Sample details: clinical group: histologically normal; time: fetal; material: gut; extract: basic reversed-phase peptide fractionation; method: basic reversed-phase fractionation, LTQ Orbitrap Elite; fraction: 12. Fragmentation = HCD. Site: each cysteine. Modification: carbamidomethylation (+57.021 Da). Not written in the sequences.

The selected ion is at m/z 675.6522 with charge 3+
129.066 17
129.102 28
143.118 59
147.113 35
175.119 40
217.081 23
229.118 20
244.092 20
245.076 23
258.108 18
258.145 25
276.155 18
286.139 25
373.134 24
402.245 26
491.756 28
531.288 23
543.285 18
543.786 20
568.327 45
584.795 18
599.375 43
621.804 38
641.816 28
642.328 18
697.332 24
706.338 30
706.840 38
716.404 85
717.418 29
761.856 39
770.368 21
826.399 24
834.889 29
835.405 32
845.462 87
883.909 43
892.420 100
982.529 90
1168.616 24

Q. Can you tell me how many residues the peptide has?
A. The peptide has 17 residues.

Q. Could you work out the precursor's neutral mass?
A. The m/z less the proton mass (1.00728), all multiplied by 3, is 2023.935 Da.

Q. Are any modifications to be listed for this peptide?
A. Modifications to report: none.

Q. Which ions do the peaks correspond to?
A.
129.066 b2
175.119 y1
217.081 internal DE-CO
229.118 internal ID
244.092 internal EN
245.076 internal DE
258.108 internal EQ
258.145 internal KE
286.139 internal GID
373.134 internal DEQ
402.245 y3
491.756 y8^2
531.288 y4
584.795 y9^2
641.816 y10^2
697.332 y11-H2O^2
706.338 y11^2
706.840 y11^2 M+1
716.404 y6
761.856 y12-NH3^2
770.368 y12^2
834.889 y13^2

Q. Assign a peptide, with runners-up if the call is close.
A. AGIDEQENWHEGKENIR
Certainty: firm, 99%